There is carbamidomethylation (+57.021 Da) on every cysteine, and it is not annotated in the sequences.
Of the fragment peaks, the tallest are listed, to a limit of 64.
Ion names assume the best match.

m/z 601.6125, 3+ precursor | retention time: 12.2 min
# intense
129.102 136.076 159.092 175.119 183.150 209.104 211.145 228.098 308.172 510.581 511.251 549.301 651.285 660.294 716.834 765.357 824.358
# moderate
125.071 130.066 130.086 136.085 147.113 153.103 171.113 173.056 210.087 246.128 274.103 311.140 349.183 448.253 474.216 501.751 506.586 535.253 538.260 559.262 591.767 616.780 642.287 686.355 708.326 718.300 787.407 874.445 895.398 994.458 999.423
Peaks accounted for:
- 175.12: y_1 +R
- 349.18: y_3 +SS
- 448.25: y_4 +V
- 549.30: y_5 +T
- 686.36: y_6 +H
- 787.41: y_7 +T
- 874.45: y_8 +S
- 501.75: y_9^2+ +Q
- 559.26: y_10^2+ +D
- 616.78: y_11^2+ +D
- 660.29: y_12^2+ +S
- 716.83: y_13^2+ +L
- 765.36: y_14^2+ +P
- 510.58: y_14^3+
- 173.06: b_2 +DG
- 274.10: b_3 +T
- 651.29: y_12-H2O^2+
- 708.33: y_13-NH3^2+
Matches:
* DGTPLSDDQSTHTVSSR | near certain
Mods: none
Monoisotopic mass: 1801.8078 Da
Share of listed intensity explained: 39%
Cleavages seen: 14 of 16
Protein: Inactive tyrosine-protein kinase 7 (Ptk7, Q8BKG3)
Residues whose order the peaks leave open: D1-G2

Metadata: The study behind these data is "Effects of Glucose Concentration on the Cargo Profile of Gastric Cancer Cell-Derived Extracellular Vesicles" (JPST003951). The sample originates from Mus musculus. Sample details: strain: GAN-KP gastric cancer cells; material: extracellular vesicles from conditioned medium. The proteins had been digested by trypsin. The measurements were made on Q Exactive.